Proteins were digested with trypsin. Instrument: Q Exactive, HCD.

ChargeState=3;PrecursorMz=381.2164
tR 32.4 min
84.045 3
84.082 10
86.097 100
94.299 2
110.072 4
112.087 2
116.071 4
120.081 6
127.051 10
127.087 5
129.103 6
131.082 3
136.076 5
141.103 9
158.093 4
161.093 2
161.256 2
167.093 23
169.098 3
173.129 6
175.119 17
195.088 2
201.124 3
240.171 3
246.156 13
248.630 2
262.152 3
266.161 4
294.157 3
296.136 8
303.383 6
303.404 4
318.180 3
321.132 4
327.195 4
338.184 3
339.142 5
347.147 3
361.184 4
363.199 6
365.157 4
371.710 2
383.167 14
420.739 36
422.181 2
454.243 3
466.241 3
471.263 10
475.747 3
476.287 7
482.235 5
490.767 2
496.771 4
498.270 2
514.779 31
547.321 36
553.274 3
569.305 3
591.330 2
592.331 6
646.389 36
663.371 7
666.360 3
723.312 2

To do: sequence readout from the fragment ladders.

A precursor at m/z 381.2164 with charge 3+ means a neutral mass of 1140.627 Da.

y series | from C-terminus | start H2O + H+ (19.018):
y1 175.119: +156.101 = R
y2 262.152: +87.033 = S
y3 363.199: +101.047 = T
y4 476.287: +113.088 = L/I
y5 547.321: +71.034 = A
y6 646.389: +99.068 = V
The gap from the last y ion to the whole peptide (MH+) is 495.25, which corresponds to residues not identified by this step

From the N-terminus, the b series, with one proton (1.007) as its origin:
b2 201.124: +200.117 = possibly L/I + S, or T + V (order not shown)
b 666.360: +465.236 = residues not identified by this step

From b 201.124, y 646.389 and the neutral mass: 295.13 = residues not identified by this step

Together the steps give [200.117 Da][295.13 Da]VALTSR, with each open stretch written as its mass. Leu and Ile weigh the same, so both are written L.

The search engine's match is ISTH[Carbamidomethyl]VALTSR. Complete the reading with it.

IS weighs 200.116, for the gap of 200.117.
TH[Carbamidomethyl] weighs 295.128, for the gap of 295.13.
Its calculated mass is 1140.625 Da, and the precursor gives 1140.627.

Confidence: probable, 90%
Fragment ions:
86.097 → imm. L/I
420.739 → y7++
547.321 → y5+
646.389 → y6+
514.779 → y9++
175.119 → y1+
383.167 → int(STH[Carbamidomethyl])
471.263 → y8++
296.136 → int(TH[Carbamidomethyl])
476.287 → y4+
173.129 → a2+
363.199 → y3+
482.235 → int(STH[Carbamidomethyl]V)
365.157 → int(STH[Carbamidomethyl]-H2O)
110.072 → imm. H
266.161 → int(H[Carbamidomethyl]V-CO)
158.093 → y1-NH3+
666.360 → b6+
294.157 → int(H[Carbamidomethyl]V)
466.241 → int(TH[Carbamidomethyl]VA)
262.152 → y2+
201.124 → b2+
248.630 → b4++
112.087 → imm. R-NH3